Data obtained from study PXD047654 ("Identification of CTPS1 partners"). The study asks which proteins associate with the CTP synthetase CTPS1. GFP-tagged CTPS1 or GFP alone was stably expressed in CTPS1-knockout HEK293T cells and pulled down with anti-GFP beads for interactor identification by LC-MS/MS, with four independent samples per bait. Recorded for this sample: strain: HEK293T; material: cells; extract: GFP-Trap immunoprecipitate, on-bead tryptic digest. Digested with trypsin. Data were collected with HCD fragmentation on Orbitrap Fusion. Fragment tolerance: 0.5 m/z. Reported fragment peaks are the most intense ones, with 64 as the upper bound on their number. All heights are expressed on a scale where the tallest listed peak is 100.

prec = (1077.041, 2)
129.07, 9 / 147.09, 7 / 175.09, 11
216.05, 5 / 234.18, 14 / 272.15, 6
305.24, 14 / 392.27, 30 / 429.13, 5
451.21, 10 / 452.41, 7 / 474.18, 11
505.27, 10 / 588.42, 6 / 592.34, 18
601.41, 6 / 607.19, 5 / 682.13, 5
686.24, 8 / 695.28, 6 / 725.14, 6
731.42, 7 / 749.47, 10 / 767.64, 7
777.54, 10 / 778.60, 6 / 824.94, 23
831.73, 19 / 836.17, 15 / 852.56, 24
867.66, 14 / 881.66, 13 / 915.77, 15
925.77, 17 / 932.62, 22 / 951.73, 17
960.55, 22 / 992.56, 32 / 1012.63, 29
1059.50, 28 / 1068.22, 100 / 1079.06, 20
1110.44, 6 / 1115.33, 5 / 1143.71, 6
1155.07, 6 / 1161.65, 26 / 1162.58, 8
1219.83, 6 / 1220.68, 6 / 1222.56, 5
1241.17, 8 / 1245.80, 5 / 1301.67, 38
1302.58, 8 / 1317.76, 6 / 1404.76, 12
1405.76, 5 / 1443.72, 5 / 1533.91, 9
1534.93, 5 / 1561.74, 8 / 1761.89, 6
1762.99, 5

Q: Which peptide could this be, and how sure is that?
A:
* SSDTTKESRPPDFISISASK [99%]

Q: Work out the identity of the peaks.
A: 129.07: y1-H2O; 175.09: b2; 234.18: y2; 272.15: b3-H2O; 305.24: y3; 392.27: y4; 474.18: b5-H2O; 505.27: y5; 592.34: y6; 731.42: b7-H2O; 749.47: b7; 767.64: y14^2; 824.94: b15^2; 831.73: y15^2; 852.56: y8; 881.66: b16^2; 932.62: y17^2; 960.55: b18^2; 992.56: b9; 1068.22: parent-H2O^2; 1143.71: y11-H2O; 1161.65: y11; 1162.58: y11+i; 1301.67: b12; 1302.58: b12+i; 1317.76: y12; 1404.76: y13; 1405.76: y13+i; 1533.91: y14; 1534.93: y14+i; 1561.74: b14; 1761.89: b16

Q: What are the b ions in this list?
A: b2, b7, b9, b12, b14, b15, b16 and b18.

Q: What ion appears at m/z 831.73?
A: The ion y15^2 gives the peak at m/z 831.73; it corresponds to the last 15 residues (KESRPPDFISISASK), charge 2+.

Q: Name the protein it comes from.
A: HMG box transcription factor BBX (BBX, Q8WY36), residues 543 to 562.